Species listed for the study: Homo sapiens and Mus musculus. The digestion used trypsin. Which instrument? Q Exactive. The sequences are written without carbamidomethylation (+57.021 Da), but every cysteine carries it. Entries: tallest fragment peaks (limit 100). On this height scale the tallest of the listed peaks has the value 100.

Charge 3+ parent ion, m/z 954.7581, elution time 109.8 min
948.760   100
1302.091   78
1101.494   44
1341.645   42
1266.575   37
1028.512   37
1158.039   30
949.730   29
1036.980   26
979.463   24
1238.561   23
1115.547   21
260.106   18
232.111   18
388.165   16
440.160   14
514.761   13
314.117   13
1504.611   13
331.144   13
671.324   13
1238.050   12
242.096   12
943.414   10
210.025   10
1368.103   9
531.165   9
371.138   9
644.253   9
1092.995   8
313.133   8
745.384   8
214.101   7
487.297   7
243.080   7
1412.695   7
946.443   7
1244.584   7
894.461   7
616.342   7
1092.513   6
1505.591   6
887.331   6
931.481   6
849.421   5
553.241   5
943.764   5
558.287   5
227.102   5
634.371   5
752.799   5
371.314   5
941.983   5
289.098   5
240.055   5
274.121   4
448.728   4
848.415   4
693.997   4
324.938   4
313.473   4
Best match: QMAGCLEDCTRQAPESPWEEQLAR (near certain, 99%)
Modifications: only the fixed ones
Chemical formula: C117H184N36O42S3
Calculated monoisotopic mass: 2861.2531 Da
Precursor error: -0.2 ppm
Bonds covered: 15 of 23
Protein: DNA-directed RNA polymerase, mitochondrial (POLRMT, O00411)
Residues: 170-193
Species: Homo sapiens
Residues the ladder does not order: Q1-M2, C9-Q12, P17-W18, Q21-R24
Assigned peaks: 227.10 internal PE | 232.11 a2 | 242.10 b2-H2O | 243.08 b2-NH3 | 260.11 b2 | 274.12 internal CL | 289.10 internal AGC | 313.13 b3-H2O | 314.12 b3-NH3 | 331.14 b3 | 371.14 b4-NH3 | 388.17 b4 | 487.30 y4 | 514.76 y8 2+ | 531.17 b5-NH3 | 558.29 y9 2+ | 616.34 y5 | 644.25 b6-NH3 | 671.32 y11 2+ | 745.38 y6 | 752.80 b13-NH3 2+ | 887.33 b8-H2O | 948.76 prec-H2O 3+ | 979.46 y16 2+ | 1028.51 y8 | 1036.98 y17 2+ | 1093.00 y18-NH3 2+ | 1101.49 y18 2+ | 1115.55 y9 | 1158.04 y19 2+ | 1238.05 y20 2+ | 1238.56 y20 2+ isotope | 1244.58 y10 | 1266.58 y21 2+ | 1302.09 y22 2+ | 1341.65 y11 | 1412.70 y12 | 1504.61 b13-NH3